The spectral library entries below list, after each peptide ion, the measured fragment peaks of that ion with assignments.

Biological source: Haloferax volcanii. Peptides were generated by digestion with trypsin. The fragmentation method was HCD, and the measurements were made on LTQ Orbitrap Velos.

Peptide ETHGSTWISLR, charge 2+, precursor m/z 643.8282
1. Peak: 919.501 / 999 "y8"
2. Peak: 110.071 / 917 "imm(H)"
3. Peak: 862.477 / 266 "y7"
4. Peak: 195.088 / 224 "internal HG"
5. Peak: 175.119 / 219 "y1"
6. Peak: 528.783 / 188 "y9++"
7. Peak: 350.146 / 151 "b3-H2O"
8. Peak: 775.447 / 141 "y6"
9. Peak: 674.398 / 115 "y5"
10. Peak: 375.235 / 112 "y3"
11. Peak: 159.092 / 102 "imm(W)"
12. Peak: 901.490 / 92 "y8-H2O"
13. Peak: 488.319 / 87 "y4"
14. Peak: 332.136 / 82
15. Peak: 1056.558 / 82 "y9"
16. Peak: 167.093 / 80 "internal HG-CO"
17. Peak: 239.114 / 66 "internal TH"
18. Peak: 324.130 / 62
19. Peak: 322.151 / 60
20. Peak: 519.777 / 57 "y9-H2O++"
21. Peak: 140.071 / 56
22. Peak: 407.167 / 54 "b4-H2O"
23. Peak: 306.119 / 54
24. Peak: 173.129 / 51 "internal IS-CO"
25. Peak: 271.177 / 49 "y2-NH3"
26. Peak: 358.208 / 48 "y3-NH3"
27. Peak: 158.092 / 45 "y1-NH3"
28. Peak: 185.092 / 44
29. Peak: 368.156 / 44 "b3"
30. Peak: 414.177 / 42
31. Peak: 844.470 / 41 "y7-H2O"
32. Peak: 432.191 / 36 "internal GSTW"
33. Peak: 203.103 / 36 "a2"
34. Peak: 304.141 / 35
35. Peak: 288.203 / 33 "y2"
36. Peak: 201.124 / 33 "internal IS"
37. Peak: 282.120 / 30 "internal HGS"
38. Peak: 577.236 / 30
39. Peak: 365.156 / 30
40. Peak: 404.192 / 28
41. Peak: 875.482 / 28
42. Peak: 539.775 / 26
43. Peak: 569.247 / 26
44. Peak: 595.246 / 24 "b6-H2O"
45. Peak: 166.061 / 23
46. Peak: 541.257 / 21
47. Peak: 471.294 / 21 "y4-NH3"
48. Peak: 211.118 / 20 "internal TH-CO"
49. Peak: 383.166 / 20 "internal THGS"
50. Peak: 272.177 / 19 "internal WI-CO"
51. Peak: 288.128 / 19
52. Peak: 228.100 / 19
53. Peak: 300.168 / 18 "internal WI"
54. Peak: 306.157 / 18
55. Peak: 138.067 / 18
56. Peak: 634.817 / 17 "p-H2O++"
57. Peak: 494.202 / 17 "b5-H2O"
58. Peak: 102.055 / 17 "a1"
59. Peak: 357.154 / 17
60. Peak: 512.214 / 16 "b5"
61. Peak: 533.773 / 16
62. Peak: 278.129 / 16
63. Peak: 222.086 / 16
64. Peak: 387.199 / 15
Est. probability: 99%

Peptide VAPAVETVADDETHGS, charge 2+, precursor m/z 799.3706
1. Peak: 169.097 / 999 "internal AP"
2. Peak: 300.130 / 573 "y3"
3. Peak: 268.166 / 533 "b3"
4. Peak: 141.102 / 488 "internal AP-CO"
5. Peak: 110.071 / 317 "imm(H)"
6. Peak: 831.309 / 259 "y8"
7. Peak: 397.208 / 238 "internal PAVE"
8. Peak: 401.177 / 192 "y4"
9. Peak: 143.118 / 191 "a2"
10. Peak: 1031.428 / 181 "y10"
11. Peak: 1160.472 / 167 "y11"
12. Peak: 480.244 / 139
13. Peak: 240.134 / 132 "internal APA"
14. Peak: 339.203 / 132 "b4"
15. Peak: 930.379 / 124 "y9"
16. Peak: 171.113 / 118 "b2"
17. Peak: 1142.465 / 117 "y11-H2O"
18. Peak: 760.273 / 115 "y7"
19. Peak: 239.115 / 100 "internal TH"
20. Peak: 195.088 / 98 "internal HG"
21. Peak: 645.247 / 92 "y6"
22. Peak: 1259.526 / 82
23. Peak: 530.218 / 78 "y5"
24. Peak: 312.157 / 78 "internal VET-H2O"
25. Peak: 311.209 / 76 "a4"
26. Peak: 229.119 / 72 "internal VE"
27. Peak: 728.377 / 64
28. Peak: 1330.577 / 60 "y13"
29. Peak: 240.170 / 60 "a3"
30. Peak: 641.249 / 60
31. Peak: 282.119 / 57 "y3-H2O"
32. Peak: 498.255 / 57 "internal PAVET"
33. Peak: 369.212 / 56
34. Peak: 669.247 / 55
35. Peak: 512.210 / 51 "y5-H2O"
36. Peak: 631.254 / 50
37. Peak: 201.122 / 50 "internal TV"
38. Peak: 330.169 / 47 "internal VET"
39. Peak: 383.197 / 47
40. Peak: 813.302 / 45 "y8-H2O"
41. Peak: 740.332 / 41
42. Peak: 213.087 / 38
43. Peak: 726.277 / 38
44. Peak: 1331.601 / 36
45. Peak: 1055.423 / 36
46. Peak: 514.179 / 35
47. Peak: 898.429 / 35
48. Peak: 1568.227 / 34
49. Peak: 211.119 / 34 "internal TH-CO"
50. Peak: 383.160 / 32
51. Peak: 823.367 / 32
52. Peak: 1001.527 / 30
53. Peak: 718.811 / 29
54. Peak: 613.246 / 29
55. Peak: 197.401 / 29
56. Peak: 302.097 / 28 "internal ADD"
57. Peak: 173.128 / 28 "internal TV-CO"
58. Peak: 825.338 / 27
59. Peak: 1124.468 / 27
60. Peak: 313.493 / 25
Est. probability: 99%

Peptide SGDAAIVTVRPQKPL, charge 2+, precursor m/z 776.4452
1. Peak: 1037.648 / 999 "y9"
2. Peak: 260.088 / 759 "b3"
3. Peak: 402.163 / 592 "b5"
4. Peak: 938.578 / 567 "y8"
5. Peak: 229.155 / 481 "y2"
6. Peak: 1150.733 / 474 "y10"
7. Peak: 331.125 / 370 "b4"
8. Peak: 1221.771 / 249 "y11"
9. Peak: 384.152 / 245 "b5-H2O"
10. Peak: 354.214 / 207 "internal PQK"
11. Peak: 286.104 / 194
12. Peak: 1323.737 / 167 "b13"
13. Peak: 809.500 / 156
14. Peak: 357.140 / 145
15. Peak: 1212.670 / 143
16. Peak: 226.119 / 137 "internal PQ"
17. Peak: 837.531 / 136 "y7"
18. Peak: 374.168 / 130 "a5"
19. Peak: 145.061 / 130 "b2"
20. Peak: 313.115 / 126 "b4-H2O"
21. Peak: 244.093 / 121 "internal GDA"
22. Peak: 738.462 / 99 "y6"
23. Peak: 356.158 / 85
24. Peak: 710.431 / 83
25. Peak: 258.109 / 80 "internal DAA"
26. Peak: 1020.629 / 80 "y9-NH3"
27. Peak: 922.581 / 77
28. Peak: 303.129 / 76 "a4"
29. Peak: 515.248 / 70 "b6"
30. Peak: 456.293 / 67 "internal VTVR"
31. Peak: 993.624 / 62
32. Peak: 187.071 / 58 "internal DA"
33. Peak: 315.129 / 57 "internal GDAA"
34. Peak: 582.366 / 56 "y5"
35. Peak: 470.228 / 56
36. Peak: 399.189 / 56
37. Peak: 558.330 / 55
38. Peak: 1064.658 / 53
39. Peak: 157.134 / 51 "internal AI-CO"
40. Peak: 115.087 / 50 "internal AA-CO"
41. Peak: 357.225 / 49 "internal TVR"
42. Peak: 357.248 / 49 "y3"
43. Peak: 1292.807 / 48 "y12"
44. Peak: 143.082 / 47 "internal AA"
45. Peak: 159.076 / 46 "internal DA-CO"
46. Peak: 493.290 / 44
47. Peak: 924.560 / 41
48. Peak: 188.103 / 41
49. Peak: 1167.636 / 41
50. Peak: 201.123 / 39 "internal VT"
51. Peak: 721.437 / 37 "y6-NH3"
52. Peak: 256.164 / 35 "internal AAI"
53. Peak: 185.129 / 34 "internal AI"
54. Peak: 216.096 / 34
55. Peak: 921.555 / 34 "y8-NH3"
56. Peak: 297.119 / 32
57. Peak: 711.447 / 32
58. Peak: 970.520 / 30
59. Peak: 337.191 / 30
60. Peak: 129.103 / 30
61. Peak: 285.119 / 29
62. Peak: 171.076 / 28
63. Peak: 609.377 / 28
64. Peak: 1133.698 / 27 "y10-NH3"
Est. probability: 99%

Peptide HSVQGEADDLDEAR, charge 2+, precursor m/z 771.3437
1. Peak: 110.071 / 999 "imm(H)"
2. Peak: 225.099 / 486 "b2"
3. Peak: 718.335 / 197 "y6"
4. Peak: 1404.624 / 177 "y13"
5. Peak: 175.119 / 174 "y1"
6. Peak: 1317.578 / 158 "y12"
7. Peak: 375.198 / 157 "y3"
8. Peak: 1090.475 / 150 "y10"
9. Peak: 603.314 / 147 "y5"
10. Peak: 276.144 / 146
11. Peak: 246.157 / 116 "y2"
12. Peak: 1201.536 / 93
13. Peak: 275.126 / 87
14. Peak: 425.235 / 86
15. Peak: 1303.373 / 84
16. Peak: 1463.332 / 83
17. Peak: 303.369 / 81
18. Peak: 500.241 / 80
19. Peak: 207.088 / 80 "b2-H2O"
20. Peak: 365.672 / 79
21. Peak: 172.831 / 75
Est. probability: 99%